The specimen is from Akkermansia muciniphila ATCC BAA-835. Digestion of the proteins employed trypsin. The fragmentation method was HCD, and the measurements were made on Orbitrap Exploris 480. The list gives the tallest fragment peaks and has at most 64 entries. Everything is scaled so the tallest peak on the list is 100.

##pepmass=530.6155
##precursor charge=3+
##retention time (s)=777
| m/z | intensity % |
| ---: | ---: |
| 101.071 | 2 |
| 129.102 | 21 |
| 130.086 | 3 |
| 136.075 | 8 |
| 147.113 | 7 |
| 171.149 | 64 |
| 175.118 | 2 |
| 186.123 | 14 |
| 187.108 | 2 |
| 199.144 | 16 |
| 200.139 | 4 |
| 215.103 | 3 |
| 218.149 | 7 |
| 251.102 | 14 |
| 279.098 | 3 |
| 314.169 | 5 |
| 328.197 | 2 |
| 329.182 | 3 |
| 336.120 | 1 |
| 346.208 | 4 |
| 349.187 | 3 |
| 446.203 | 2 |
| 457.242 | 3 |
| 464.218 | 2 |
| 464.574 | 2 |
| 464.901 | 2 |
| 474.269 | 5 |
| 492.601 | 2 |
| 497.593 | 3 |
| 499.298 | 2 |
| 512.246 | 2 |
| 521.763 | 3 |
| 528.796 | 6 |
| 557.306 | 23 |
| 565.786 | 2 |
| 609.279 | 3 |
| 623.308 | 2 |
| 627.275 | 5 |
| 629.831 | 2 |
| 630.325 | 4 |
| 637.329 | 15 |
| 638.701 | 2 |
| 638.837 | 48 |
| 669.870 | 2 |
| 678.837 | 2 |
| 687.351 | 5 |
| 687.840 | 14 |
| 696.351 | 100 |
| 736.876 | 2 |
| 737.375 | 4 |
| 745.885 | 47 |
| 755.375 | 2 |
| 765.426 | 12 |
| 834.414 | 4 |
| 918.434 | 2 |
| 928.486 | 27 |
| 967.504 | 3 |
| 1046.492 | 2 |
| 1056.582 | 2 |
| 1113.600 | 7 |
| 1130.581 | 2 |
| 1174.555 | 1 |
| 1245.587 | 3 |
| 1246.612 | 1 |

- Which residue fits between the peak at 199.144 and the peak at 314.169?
  The separation is 115.025, consistent with aspartate (D) at residue mass 115.027.

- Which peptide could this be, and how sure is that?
  VVDYGKYKYQQAK [firm]

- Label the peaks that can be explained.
  Imm-Q (101.071), y1-H2O (129.102), y1-NH3 (130.086), Imm-Y (136.075), y1 (147.113), a2 (171.149), int. GK (186.123), int. VD-CO (187.108), b2 (199.144), y2-H2O (200.139), int. VD (215.103), y2 (218.149), int. DY-CO (251.102), int. DY (279.098), b3 (314.169), y3-H2O (328.197), y3-NH3 (329.182), int. DYG (336.120), y3 (346.208), int. YGK (349.187), y4-NH3 (457.242), y4 (474.269), y12+++ (497.593), y8++ (528.796), y9++ (557.306), y10-NH3++ (630.325), y5 (637.329), y10++ (638.837), y11-H2O++ (687.351), y11-NH3++ (687.840), y11++ (696.351), y12-H2O++ (736.876), y12-NH3++ (737.375), y12++ (745.885), y6 (765.426), y7 (928.486), y8 (1056.582), y9 (1113.600)